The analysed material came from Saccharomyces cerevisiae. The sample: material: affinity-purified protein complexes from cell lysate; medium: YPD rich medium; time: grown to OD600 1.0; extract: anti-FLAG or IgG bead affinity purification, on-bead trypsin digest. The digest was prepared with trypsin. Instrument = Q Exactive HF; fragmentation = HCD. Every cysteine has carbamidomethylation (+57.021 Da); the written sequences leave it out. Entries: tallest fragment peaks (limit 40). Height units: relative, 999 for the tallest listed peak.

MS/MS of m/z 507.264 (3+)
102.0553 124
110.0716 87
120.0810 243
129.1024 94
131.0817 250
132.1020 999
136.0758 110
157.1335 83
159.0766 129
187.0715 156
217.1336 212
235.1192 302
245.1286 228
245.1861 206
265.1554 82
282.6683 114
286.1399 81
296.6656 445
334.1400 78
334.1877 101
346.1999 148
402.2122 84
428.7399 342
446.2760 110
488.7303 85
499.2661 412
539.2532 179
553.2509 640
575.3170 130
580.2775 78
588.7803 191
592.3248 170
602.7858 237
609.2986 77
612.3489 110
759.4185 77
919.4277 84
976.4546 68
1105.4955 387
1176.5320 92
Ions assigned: y1 = 132.1020 | y2 = 245.1861 | b5 = 609.2986 | b7 = 919.4277 | b8 = 976.4546 | b8++ = 488.7303 | b9 = 1105.4955 | b9++ = 553.2509 | b10++ = 602.7858 | GE-CO internal = 159.0766 | GE internal = 187.0715 | GEV internal = 286.1399 | FGE internal = 334.1400 | immonium E = 102.0553 | immonium H = 110.0716 | immonium F = 120.0810 | immonium Y = 136.0758
Possible sequences:
1. LKDHDYFGEVALL | 0.99
Mods: none
Elemental formula: C71H106N16O21
Monoisotopic mass: 1518.7718 Da
Organism: Saccharomyces cerevisiae
Observed mass: 1518.770 Da
Residues the ladder does not order: L1-D5, Y6-F7